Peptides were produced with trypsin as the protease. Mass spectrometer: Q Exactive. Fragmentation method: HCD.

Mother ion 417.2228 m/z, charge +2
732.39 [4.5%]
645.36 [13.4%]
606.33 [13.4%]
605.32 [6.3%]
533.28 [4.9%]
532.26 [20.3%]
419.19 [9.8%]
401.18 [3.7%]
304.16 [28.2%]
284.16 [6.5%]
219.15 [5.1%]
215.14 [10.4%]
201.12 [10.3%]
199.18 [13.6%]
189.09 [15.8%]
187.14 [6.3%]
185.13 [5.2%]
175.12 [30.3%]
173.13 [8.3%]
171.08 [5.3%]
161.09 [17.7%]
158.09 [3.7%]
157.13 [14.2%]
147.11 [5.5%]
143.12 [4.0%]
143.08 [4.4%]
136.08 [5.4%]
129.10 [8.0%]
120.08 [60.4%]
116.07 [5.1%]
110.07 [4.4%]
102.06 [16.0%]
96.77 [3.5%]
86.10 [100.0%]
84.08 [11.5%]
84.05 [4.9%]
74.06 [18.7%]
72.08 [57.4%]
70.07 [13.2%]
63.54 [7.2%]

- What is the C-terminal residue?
  That is arginine (R).

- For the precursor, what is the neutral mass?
  832.431 Da; that is (m/z − 1.00728) times 2.

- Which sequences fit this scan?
  #1 TSILDER: 0.99

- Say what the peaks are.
  imm. L/I at 86.10, y1 at 175.12, y2 at 304.16, a1 at 74.06, a2 at 161.09, imm. E at 102.06, b2 at 189.09, y5 at 645.36, int. SI at 201.12, y3 at 419.19, int. SI-28 at 173.13, b3-18 at 284.16, b2-18 at 171.08, imm. E-18 at 84.05, y6 at 732.39, y3-18 at 401.18, y1-17 at 158.09

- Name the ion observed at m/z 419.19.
  That's y3 at m/z 419.19, in other words the last 3 residues (DER), charge 1+.